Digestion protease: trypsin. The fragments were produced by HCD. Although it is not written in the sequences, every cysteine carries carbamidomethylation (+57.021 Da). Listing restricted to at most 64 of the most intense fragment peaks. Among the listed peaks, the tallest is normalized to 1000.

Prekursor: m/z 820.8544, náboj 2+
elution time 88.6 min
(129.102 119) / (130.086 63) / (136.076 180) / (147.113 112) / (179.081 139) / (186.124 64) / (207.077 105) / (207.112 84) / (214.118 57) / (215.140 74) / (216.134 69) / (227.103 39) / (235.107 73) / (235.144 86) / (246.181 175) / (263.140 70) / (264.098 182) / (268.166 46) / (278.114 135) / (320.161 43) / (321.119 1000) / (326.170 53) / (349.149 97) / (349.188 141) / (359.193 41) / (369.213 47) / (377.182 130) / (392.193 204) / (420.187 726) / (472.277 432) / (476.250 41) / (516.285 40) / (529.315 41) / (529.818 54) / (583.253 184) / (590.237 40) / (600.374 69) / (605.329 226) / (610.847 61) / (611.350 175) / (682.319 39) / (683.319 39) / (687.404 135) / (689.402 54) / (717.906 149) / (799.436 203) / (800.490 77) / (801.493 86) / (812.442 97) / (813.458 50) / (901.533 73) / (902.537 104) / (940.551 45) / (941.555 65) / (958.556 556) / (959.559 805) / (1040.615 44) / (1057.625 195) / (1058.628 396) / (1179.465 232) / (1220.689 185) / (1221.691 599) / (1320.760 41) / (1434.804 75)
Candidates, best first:
- SFNLPCELDEECK 0.90
Modifications: only the fixed ones
Molecular formula: C68H105N17O26S2
Residues the ladder does not order: S1-F2, P5-C12
Annotated peaks:
mz,ion
1179.465,y9+
129.102,y1-H2O+
147.113,y1+
349.149,b3+
207.112,a2+
235.107,b2+
130.086,y1-NH3+
590.237,y9++